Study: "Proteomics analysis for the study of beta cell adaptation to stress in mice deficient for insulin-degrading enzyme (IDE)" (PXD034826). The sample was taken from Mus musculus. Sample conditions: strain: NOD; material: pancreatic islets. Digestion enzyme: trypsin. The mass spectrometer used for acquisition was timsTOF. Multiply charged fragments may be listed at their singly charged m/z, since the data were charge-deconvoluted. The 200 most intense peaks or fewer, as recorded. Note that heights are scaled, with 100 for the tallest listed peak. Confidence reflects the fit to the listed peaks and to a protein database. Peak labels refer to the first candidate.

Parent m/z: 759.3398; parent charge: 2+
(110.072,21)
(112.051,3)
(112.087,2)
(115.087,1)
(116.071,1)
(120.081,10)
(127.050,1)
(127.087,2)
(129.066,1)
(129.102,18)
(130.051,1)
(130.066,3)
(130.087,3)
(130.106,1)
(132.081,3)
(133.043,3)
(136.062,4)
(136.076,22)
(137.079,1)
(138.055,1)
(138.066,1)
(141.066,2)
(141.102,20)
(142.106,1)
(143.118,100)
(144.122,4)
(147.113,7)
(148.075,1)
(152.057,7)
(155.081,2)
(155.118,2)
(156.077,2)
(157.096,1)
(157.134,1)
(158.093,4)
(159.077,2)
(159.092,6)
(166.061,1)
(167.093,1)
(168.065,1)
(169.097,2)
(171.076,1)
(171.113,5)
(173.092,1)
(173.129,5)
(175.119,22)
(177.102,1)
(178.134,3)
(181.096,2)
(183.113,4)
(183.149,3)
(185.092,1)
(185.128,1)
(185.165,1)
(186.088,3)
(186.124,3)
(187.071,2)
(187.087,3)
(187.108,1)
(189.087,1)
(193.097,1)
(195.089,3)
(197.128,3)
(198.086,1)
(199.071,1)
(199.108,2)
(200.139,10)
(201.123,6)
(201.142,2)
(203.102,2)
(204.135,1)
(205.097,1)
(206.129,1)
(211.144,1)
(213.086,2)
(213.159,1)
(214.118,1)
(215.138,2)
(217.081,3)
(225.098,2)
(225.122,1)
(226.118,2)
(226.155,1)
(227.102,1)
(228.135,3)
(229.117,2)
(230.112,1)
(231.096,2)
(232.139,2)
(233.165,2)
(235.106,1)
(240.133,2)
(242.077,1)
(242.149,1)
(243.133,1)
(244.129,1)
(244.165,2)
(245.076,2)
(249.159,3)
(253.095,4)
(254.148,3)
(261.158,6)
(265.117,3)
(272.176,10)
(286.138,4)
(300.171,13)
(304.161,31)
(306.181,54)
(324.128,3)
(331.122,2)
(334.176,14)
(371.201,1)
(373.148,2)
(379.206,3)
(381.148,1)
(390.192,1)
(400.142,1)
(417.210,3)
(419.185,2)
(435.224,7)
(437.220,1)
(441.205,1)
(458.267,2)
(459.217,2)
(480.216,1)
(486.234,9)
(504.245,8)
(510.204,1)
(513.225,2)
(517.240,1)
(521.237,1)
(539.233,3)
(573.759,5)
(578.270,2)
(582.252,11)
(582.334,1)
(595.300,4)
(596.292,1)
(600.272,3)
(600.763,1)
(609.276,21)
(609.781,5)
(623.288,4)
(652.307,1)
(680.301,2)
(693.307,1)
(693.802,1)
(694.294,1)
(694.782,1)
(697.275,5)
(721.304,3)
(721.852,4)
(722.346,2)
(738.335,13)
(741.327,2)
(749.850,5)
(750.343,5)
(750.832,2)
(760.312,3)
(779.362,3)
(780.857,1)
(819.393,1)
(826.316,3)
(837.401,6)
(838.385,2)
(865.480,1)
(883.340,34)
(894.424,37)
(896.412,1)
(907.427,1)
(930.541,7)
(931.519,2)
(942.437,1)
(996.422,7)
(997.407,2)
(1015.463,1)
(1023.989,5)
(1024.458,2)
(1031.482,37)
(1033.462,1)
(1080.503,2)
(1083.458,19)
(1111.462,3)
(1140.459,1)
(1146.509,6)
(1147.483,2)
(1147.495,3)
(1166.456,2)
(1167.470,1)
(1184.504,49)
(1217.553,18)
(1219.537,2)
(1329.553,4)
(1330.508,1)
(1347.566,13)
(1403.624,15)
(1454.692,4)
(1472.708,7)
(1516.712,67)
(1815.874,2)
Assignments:
- y1+ +R, 175.119
- y2+ +E, 304.161
- y3+ +D, 419.185
- y4+ +Y, 582.252
- y5+ +D, 697.275
- y6+ +E, 826.316
- y7+ +G, 883.340
- y8+ +I, 996.422
- y9+ +S, 1083.458
- y10+ +T, 1184.504
- y11+ +Y, 1347.566
- b1+ +(+57.02)-I, 171.113
- b2+ +Y, 334.176
- b3+ +T, 435.224
- y1-NH3+, 158.093
- y11-H2O+, 1329.553
- b3-H2O+, 417.210
- b4-H2O+, 504.245
- a1+, 143.118
- a2+, 306.181
- precursor-NH3++, 750.832
- int. GE-CO, 159.077
- int. TS-H2O, 171.076
- int. SI-CO, 173.129
- int. SI-H2O, 183.113
- int. GE, 187.071
- int. TS, 189.087
- int. SI, 201.123
- int. ED-CO, 217.081
- int. ED, 245.076
- int. YT, 265.117
- imm R-NH3, 112.087
- imm Y, 136.076
- imm Y 13C, 137.079
- a1+ 13C, 144.122
Peptide: (+57.02)-IYTSIGEDYDER (prob. 85%) / anything else (prob. 15%)
Modified residues: carbamidomethylation on the N-terminus
Elemental formula: C65H96N16O26
Error: -2.1 ppm
Explained intensity: 42%
Cleavages seen: 11 of 11
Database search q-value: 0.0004
Observed mass: 1516.665 Da
Order not shown by the fragments: none